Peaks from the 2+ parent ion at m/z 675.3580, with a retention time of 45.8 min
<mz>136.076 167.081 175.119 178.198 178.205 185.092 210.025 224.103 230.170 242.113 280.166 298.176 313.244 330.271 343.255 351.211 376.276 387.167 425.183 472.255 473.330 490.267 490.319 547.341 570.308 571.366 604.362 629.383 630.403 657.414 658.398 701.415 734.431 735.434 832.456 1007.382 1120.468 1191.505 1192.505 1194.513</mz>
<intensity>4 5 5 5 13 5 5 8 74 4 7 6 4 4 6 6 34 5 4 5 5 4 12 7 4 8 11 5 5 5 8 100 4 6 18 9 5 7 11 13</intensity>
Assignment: YGPSLMPGGNK(+229.16)
Conf.: very high
Could also be: none
Modifications: a TMT 6/10/11-plex tag on K11
Calculated mass: 1348.7012 Da
Share of listed intensity explained: 67%
Protein match: 6-phosphogluconate dehydrogenase, decarboxylating (Pgd, Q9DCD0)
Protein positions: 137-147
Precursor neutral mass: 1348.701 Da
Residues whose order the peaks leave open: Y1-L5
Fragment matches:
y1 +K(+229.16)	376.28
y2 +N	490.32
y3 +G	547.34
y4 +G	604.36
y5 +P	701.42
y5^2	351.21
y6 +M	832.46
b4-H2O	387.17
PS-H2O internal	167.08
PS internal	185.09
GPS-H2O internal	224.10
GPS internal	242.11
PSL-H2O internal	280.17
PSL internal	298.18
immonium Y	136.08
whole tag	230.17

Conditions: Taxonomy: Mus musculus. Digestion: trypsin. Precursors were fragmented using HCD; instrument: Orbitrap Fusion Lumos.